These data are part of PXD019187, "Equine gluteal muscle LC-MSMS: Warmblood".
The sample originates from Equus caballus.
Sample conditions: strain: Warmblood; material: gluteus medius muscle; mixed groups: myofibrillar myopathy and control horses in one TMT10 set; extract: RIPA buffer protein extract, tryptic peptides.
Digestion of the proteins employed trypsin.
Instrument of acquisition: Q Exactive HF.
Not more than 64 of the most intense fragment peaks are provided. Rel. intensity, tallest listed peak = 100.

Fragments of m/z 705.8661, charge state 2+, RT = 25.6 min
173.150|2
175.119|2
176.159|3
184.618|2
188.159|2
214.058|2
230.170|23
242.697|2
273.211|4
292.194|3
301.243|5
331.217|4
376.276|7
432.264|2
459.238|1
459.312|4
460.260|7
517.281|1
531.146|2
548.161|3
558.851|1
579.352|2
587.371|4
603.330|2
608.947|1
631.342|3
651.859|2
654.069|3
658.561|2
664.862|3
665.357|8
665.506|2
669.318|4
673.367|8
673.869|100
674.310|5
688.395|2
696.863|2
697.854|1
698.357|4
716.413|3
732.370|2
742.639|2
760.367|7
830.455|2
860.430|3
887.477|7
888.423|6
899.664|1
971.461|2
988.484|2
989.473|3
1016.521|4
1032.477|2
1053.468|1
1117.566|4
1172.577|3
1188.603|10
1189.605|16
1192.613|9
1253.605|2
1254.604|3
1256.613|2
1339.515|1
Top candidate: (+229.16)-TEGNEQM(+15.99)K(+229.16), high, 90%
Mods: a TMT 6/10/11-plex tag on the N-terminus, oxidation on M7 and a TMT 6/10/11-plex tag on K8 | Formula: C52[13C]8H101N13[15N]2O21S | Monoisotopic mass: 1409.7226 Da | Precursor error: -3.5 ppm | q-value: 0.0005 | Organism: Equus caballus | Order not shown by the fragments: N4-E5
Marked peaks: 376.276 [y_1] | 331.217 [b_1] | 460.260 [b_2] | 517.281 [b_3] | 760.367 [b_5] | 888.423 [b_6] | 459.312 [y_2-64] | 587.371 [y_3-64] | 716.413 [y_4-64] | 830.455 [y_5-64] | 887.477 [y_6-64] | 1016.521 [y_7-64] | 971.461 [b_7-64] | 432.264 [a_2] | 732.370 [a_5] | 860.430 [a_6] | 673.869 [p-64^2+] | 696.863 [p-18^2+] | 230.170 [cleaved tag]